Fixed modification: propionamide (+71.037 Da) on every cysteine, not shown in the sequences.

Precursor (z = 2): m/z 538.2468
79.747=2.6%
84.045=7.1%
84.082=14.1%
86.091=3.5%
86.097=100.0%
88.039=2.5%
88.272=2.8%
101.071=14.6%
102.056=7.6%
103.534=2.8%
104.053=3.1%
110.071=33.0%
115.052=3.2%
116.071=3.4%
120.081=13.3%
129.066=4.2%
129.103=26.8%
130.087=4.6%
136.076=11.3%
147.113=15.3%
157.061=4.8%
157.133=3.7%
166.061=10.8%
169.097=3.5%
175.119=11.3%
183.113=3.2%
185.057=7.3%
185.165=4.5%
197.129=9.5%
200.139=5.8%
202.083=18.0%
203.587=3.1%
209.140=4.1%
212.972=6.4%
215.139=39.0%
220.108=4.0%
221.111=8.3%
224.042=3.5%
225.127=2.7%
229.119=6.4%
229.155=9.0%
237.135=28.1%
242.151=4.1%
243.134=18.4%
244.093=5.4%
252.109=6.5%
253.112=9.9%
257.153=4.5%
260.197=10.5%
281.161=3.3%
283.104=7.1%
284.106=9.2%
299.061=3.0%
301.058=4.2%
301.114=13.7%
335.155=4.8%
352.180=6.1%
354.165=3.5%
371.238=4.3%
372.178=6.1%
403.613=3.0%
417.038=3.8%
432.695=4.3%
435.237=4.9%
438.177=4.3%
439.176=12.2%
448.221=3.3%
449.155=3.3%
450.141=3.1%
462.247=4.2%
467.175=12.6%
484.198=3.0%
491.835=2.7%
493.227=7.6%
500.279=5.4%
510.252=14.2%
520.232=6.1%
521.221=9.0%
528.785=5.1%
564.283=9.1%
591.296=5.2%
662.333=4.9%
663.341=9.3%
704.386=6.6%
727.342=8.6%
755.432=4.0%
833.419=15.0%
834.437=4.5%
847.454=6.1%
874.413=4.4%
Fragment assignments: y1 +R at 175.119; y3 +IM(ox) at 435.237; y4 +E at 564.283; y5 +Y at 727.342; y6 +F at 874.413; b2 +SN at 202.083; y3-CH4SO at 371.238; y4-CH4SO at 500.279; b2-NH3 at 185.057; E-H2O immonium at 84.045; L/I immonium at 86.097; E immonium at 102.056; M immonium at 104.053; F immonium at 120.081; Y immonium at 136.076
Matches:
1) SNFYEIM(ox)R [99%]
Modifications: oxidation on M7
Formula: C47H70N12O15S
Monoisotopic mass: 1074.4804 Da
Bonds covered: 5 of 7
Protein match: Patatin like phospholipase domain containing 6 (PNPLA6, F1MJZ8)
Organism: Bos taurus
Order not fixed by the main ion series: S1-N2, I6-M7

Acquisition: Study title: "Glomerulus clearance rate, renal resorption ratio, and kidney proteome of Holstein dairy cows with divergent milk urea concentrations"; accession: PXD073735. Taxon: Bos taurus. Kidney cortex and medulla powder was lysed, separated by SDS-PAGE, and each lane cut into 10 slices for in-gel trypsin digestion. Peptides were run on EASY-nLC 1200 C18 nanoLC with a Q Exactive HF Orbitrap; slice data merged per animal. Experimental condition: strain: German Holstein; material: kidney cortex and medulla; medium: total mixed ration, 15% crude protein. Proteins were subjected to digestion with trypsin. The measurements were made on Q Exactive HF.